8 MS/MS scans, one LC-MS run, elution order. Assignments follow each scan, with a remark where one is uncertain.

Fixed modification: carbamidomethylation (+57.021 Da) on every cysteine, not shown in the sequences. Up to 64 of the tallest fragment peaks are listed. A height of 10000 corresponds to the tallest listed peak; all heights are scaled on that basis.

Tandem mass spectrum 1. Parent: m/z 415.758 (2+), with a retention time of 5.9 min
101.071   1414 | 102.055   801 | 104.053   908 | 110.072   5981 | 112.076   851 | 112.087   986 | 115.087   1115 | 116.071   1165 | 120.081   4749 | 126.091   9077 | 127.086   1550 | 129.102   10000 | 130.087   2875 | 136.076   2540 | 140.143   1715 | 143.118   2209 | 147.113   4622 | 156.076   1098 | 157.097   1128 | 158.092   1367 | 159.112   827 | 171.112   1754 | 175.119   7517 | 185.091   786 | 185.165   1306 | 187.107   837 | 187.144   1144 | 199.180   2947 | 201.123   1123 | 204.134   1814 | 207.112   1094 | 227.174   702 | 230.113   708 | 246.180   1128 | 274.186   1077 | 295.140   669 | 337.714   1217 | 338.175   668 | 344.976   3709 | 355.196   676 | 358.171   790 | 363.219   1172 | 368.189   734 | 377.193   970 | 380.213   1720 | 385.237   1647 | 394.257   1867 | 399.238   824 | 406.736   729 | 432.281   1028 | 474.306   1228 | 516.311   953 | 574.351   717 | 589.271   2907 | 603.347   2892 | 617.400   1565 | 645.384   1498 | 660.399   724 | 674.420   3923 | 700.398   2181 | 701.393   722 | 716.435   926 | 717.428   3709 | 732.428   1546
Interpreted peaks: y1-H2O = 129.10, y1-NH3 = 130.09, a2 = 143.12, y1 = 147.11, b2 = 171.11, y2 = 246.18, b4 = 399.24, y4 = 432.28, y6 = 660.40, y7-NH3 = 700.40, y7 = 717.43
Assignment: LGGK(carb)SVVK
Reliability: 85%
Not ruled out: (carb)-LGGKSVVK [5%]
The doubt is over which residue is modified.
Elemental formula: C36H67N11O11; Bonds covered: 5 of 7

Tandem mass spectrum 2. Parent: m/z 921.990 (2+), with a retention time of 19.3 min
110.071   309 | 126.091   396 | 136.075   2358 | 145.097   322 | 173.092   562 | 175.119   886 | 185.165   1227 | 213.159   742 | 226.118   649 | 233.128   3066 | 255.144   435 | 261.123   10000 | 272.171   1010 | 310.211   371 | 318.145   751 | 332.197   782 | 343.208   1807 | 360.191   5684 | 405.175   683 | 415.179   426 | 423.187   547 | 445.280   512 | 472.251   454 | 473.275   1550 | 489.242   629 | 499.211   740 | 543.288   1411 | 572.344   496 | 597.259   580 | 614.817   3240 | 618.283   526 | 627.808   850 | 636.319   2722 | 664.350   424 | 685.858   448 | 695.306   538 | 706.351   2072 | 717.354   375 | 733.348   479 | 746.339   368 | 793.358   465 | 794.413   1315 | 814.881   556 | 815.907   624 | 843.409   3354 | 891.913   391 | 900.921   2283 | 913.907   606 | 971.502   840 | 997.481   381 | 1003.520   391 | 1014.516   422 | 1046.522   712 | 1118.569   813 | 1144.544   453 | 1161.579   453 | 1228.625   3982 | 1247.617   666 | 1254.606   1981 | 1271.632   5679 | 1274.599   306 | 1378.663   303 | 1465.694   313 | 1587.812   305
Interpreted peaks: immonium Y = 136.08, y1 = 175.12, a2 = 185.17, b2 = 213.16, b3 = 310.21, internal VPY = 360.19, a4 = 445.28, b4 = 473.28, y4 = 489.24, b5 = 572.34, y5 = 618.28, y11-NH3^2+ = 627.81, y11^2+ = 636.32, y12^2+ = 685.86, y6 = 717.35, y14^2+ = 815.91, y9 = 1046.52, y11-NH3 = 1254.61, y11 = 1271.63
Assignment: IVPYVPQGTK(carb)VEQGER
Reliability: 70%
Not ruled out: none in contention

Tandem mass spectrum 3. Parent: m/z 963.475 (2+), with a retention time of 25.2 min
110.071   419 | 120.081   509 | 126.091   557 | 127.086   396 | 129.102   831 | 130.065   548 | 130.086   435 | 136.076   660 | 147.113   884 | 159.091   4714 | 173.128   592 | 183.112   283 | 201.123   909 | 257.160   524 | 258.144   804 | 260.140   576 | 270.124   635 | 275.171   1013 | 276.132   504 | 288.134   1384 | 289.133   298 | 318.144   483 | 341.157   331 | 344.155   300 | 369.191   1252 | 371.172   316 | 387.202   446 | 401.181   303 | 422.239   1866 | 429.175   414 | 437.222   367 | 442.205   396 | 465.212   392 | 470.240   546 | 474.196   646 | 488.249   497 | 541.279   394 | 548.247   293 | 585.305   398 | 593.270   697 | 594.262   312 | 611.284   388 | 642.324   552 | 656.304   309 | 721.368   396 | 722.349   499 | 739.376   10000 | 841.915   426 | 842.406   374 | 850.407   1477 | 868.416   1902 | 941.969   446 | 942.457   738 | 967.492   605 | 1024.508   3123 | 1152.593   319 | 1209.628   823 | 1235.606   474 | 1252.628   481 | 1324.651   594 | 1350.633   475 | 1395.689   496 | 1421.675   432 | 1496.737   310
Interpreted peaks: no ion series assigned
Assignment: not identified

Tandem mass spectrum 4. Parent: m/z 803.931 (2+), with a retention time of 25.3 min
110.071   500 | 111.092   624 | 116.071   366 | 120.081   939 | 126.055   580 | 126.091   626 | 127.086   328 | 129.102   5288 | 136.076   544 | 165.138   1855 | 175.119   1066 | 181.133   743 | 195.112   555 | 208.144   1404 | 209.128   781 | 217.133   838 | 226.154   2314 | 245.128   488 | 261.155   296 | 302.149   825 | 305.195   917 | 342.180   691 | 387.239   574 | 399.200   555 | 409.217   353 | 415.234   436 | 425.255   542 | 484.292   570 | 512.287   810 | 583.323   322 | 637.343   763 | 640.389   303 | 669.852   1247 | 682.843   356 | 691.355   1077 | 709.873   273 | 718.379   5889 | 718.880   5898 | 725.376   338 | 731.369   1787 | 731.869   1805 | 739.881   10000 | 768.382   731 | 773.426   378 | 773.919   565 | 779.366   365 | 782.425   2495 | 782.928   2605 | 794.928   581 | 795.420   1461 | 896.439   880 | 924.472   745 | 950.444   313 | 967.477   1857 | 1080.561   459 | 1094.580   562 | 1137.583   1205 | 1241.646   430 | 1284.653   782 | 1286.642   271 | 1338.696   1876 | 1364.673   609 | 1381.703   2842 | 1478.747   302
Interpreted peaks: immonium F = 120.08, y1 = 175.12, internal PP = 195.11, b2-H2O = 208.14, b2-NH3 = 209.13, internal PF-CO = 217.13, b2 = 226.15, internal PF = 245.13, internal PFG = 302.15, b3-H2O = 305.20, internal PPF = 342.18, internal PPFG = 399.20, y3 = 409.22, internal PFGI = 415.23, internal PPFGI = 512.29, internal PPFGIA = 583.32, y5 = 637.34, y12-NH3^2+ = 682.84, y12^2+ = 691.36, y13-NH3^2+ = 731.37, y13-NH3^2+ 13C = 731.87, y13^2+ = 739.88, y6 = 768.38, parent-H2O^2+ = 794.93, parent-NH3^2+ = 795.42, y7 = 896.44, y8-NH3 = 950.44, y8 = 967.48, y9 = 1080.56, y10 = 1137.58, y11 = 1284.65, y12-NH3 = 1364.67, y12 = 1381.70, y13 = 1478.75
Assignment: KPPFGIAQMGK(carb)SFR
Reliability: 75%
Not ruled out: none in contention

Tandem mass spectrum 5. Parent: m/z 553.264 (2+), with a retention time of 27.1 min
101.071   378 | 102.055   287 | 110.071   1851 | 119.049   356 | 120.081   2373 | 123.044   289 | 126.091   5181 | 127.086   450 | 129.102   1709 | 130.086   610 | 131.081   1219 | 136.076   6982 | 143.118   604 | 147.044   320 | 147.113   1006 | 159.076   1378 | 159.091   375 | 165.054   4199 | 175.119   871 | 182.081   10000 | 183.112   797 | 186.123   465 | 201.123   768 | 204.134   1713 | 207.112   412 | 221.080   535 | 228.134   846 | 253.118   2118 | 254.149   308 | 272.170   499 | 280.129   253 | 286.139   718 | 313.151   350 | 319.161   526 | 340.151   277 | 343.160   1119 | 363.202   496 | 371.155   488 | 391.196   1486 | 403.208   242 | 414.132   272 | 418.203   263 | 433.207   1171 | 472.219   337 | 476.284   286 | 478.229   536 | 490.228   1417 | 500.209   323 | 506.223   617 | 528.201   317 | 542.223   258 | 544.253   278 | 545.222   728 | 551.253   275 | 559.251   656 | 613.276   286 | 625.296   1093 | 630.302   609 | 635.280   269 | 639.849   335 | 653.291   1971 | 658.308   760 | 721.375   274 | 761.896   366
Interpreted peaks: immonium F = 120.08, immonium K(ac)-NH3 = 126.09, internal SA-CO = 131.08, immonium Y = 136.08, immonium K(ac) = 143.12, internal SA = 159.08, y1 = 182.08, internal IS-H2O = 183.11, internal IS = 201.12, internal K(ac)G = 228.13, y2 = 253.12, internal DK(ac) = 286.14, y3 = 340.15, internal DK(ac)G = 343.16, internal K(ac)GY = 391.20, b7-H2O^2+ = 418.20, b3 = 433.21, b4-H2O = 472.22, b4 = 490.23, internal DK(ac)GY = 506.22, parent-H2O^2+ = 544.25, a5 = 625.30, b5-H2O = 635.28, b5 = 653.29
Assignment: FDK(ac)GYISAY
Reliability: 99%
Not ruled out: none in contention
Elemental formula: C53H72N10O16; Bonds covered: 6 of 8

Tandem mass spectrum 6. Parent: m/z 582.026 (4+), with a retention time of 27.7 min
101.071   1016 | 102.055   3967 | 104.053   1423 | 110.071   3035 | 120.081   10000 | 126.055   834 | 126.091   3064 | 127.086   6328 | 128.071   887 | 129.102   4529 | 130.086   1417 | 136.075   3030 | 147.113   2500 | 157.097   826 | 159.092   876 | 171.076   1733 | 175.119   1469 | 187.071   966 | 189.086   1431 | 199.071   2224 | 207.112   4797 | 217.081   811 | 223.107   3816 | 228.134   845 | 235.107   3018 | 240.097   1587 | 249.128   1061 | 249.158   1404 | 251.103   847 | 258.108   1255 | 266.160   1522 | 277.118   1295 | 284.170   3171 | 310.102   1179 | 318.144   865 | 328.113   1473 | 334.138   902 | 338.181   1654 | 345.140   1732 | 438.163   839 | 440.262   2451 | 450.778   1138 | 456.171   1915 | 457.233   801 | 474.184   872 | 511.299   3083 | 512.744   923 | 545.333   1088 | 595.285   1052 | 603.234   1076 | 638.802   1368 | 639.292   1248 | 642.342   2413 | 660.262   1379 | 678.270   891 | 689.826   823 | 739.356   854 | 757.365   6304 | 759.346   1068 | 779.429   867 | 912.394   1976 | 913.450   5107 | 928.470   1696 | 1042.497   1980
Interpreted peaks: immonium Q = 101.07, a1 = 102.06, immonium M = 104.05, immonium H = 110.07, immonium F = 120.08, immonium K(ac)-NH3 = 126.09, y1-H2O = 129.10, y1-NH3 = 130.09, y1 = 147.11, internal GV = 157.10, internal EG = 187.07, a2 = 189.09, b2-H2O = 199.07, internal SF-CO = 207.11, b2 = 217.08, internal AGV = 228.13, internal SF = 235.11, internal EQ-H2O = 240.10, internal EQ = 258.11, y2-H2O = 266.16, internal FE = 277.12, y2 = 284.17, b3-H2O = 328.11, internal FEG = 334.14, internal SEQ = 345.14, y4 = 440.26, b4-H2O = 456.17, y9^2+ = 457.23, b4 = 474.18, y5 = 511.30, y10-H2O^2+ = 512.74, y11^2+ = 595.29, b5-H2O = 603.23, y12^2+ = 638.80, y6 = 642.34, b6-H2O = 660.26, b6 = 678.27, y7-H2O = 739.36, y7 = 757.37, y9 = 913.45, y10 = 1042.50
Assignment: ESEQFGVK(ac)TSFEGVDMAGVHK picked at isotope +1
Reliability: 99%
Not ruled out: none in contention
Elemental formula: C101H154N26O35S; Bonds covered: 13 of 20

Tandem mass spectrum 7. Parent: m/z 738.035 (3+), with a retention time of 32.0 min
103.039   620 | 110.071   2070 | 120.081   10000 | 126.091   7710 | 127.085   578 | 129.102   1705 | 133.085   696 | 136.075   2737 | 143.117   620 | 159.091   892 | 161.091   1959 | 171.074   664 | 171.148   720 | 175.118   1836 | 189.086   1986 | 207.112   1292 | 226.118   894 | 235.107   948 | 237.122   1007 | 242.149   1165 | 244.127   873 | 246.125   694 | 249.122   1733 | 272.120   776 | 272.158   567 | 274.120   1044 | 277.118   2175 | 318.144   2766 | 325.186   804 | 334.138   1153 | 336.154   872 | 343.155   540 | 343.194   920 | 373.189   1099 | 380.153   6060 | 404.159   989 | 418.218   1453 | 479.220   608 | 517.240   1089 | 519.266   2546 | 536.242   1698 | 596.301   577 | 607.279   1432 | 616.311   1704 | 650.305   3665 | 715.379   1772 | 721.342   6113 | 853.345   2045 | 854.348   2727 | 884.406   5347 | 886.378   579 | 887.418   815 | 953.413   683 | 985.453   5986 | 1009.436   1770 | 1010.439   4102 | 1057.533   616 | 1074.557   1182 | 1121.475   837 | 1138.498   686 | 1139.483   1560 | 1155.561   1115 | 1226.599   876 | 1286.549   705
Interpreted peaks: immonium K(ac)-NH3 = 126.09, immonium Y = 136.08, immonium K(ac) = 143.12, immonium W = 159.09, y1 = 175.12, b2-H2O = 226.12, b2 = 244.13, internal TYA-H2O = 318.14, internal AK(ac)T-H2O = 325.19, internal TYA = 336.15, internal AK(ac)T = 343.19, internal CIV = 373.19, b3 = 404.16, y3 = 418.22, b4 = 517.24, y4 = 519.27, b5 = 616.31, y5 = 650.31, b6 = 715.38, y6 = 721.34, y7 = 884.41, b8 = 887.42, y8 = 985.45, b10 = 1057.53, y9 = 1155.56, y10 = 1226.60
Assignment: DKCIVVN(deam)GVAK(ac)TYAMTGWR
Reliability: 90%
Not ruled out: none in contention
Elemental formula: C97H154N26O29S2; Bonds covered: 15 of 18

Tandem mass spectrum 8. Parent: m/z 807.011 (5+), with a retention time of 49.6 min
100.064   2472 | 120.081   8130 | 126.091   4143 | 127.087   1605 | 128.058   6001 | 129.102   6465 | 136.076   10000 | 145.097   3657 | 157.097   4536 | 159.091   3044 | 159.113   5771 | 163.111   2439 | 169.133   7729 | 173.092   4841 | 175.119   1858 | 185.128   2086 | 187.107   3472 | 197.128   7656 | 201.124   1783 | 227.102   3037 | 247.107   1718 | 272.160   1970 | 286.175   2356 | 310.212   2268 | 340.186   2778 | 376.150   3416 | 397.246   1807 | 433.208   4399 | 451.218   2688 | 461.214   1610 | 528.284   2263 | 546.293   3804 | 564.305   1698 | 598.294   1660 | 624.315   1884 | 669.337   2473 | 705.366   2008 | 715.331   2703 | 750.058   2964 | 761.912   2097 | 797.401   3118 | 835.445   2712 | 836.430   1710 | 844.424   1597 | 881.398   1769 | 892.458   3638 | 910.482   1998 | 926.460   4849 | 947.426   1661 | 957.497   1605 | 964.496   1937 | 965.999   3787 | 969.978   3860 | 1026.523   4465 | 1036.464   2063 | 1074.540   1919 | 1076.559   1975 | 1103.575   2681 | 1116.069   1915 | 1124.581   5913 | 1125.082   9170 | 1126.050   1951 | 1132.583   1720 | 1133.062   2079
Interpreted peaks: immonium K(ac)-NH3 = 126.09, immonium Y = 136.08, a2 = 159.11, b2 = 187.11, internal SAL = 272.16, internal PVI = 310.21, internal LPE = 340.19, internal PYD = 376.15, internal PVIS = 397.25, b4-H2O = 433.21, b4 = 451.22, y4 = 461.21, b5-H2O = 546.29, b5 = 564.31, internal PELPYD = 715.33, y19^3+ = 750.06, y15^2+ = 926.46, y16^2+ = 969.98, y17^2+ = 1026.52, y19-NH3^2+ = 1116.07, y19^2+ = 1124.58, y19^2+ 13C = 1125.08
Assignment: SVYTLPELPYDYSALAPVISPEIIELHHDK(ac)HHAAY
Reliability: 60%
Not ruled out: none in contention

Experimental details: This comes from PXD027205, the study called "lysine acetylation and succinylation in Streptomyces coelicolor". organism=Streptomyces coelicolor. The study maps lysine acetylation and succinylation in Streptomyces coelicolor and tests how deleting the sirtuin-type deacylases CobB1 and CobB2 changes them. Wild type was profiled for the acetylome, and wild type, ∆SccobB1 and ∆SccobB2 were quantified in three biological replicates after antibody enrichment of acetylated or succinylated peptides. Protease used: trypsin. Mass spectrometer: Q Exactive HF-X. Fragmentation method: HCD.